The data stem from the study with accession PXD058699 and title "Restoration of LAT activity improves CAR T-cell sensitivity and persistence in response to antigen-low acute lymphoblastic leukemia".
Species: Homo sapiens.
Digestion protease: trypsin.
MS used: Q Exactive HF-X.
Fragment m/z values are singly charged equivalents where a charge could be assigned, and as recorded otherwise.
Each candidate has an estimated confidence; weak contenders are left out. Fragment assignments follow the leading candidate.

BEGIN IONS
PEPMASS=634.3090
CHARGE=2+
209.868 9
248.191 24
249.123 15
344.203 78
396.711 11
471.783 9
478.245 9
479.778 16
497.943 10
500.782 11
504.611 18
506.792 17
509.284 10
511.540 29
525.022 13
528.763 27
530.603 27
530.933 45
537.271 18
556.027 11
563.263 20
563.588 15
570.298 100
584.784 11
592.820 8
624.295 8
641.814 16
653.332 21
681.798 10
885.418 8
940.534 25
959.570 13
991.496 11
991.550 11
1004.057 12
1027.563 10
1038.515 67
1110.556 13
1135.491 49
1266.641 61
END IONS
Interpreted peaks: y2 +PK(+4.03) (248.191), y9 (991.496), a2 (249.123)
Potential peptides: {"EFTNQEAAEPK(+4.03)": "35%"}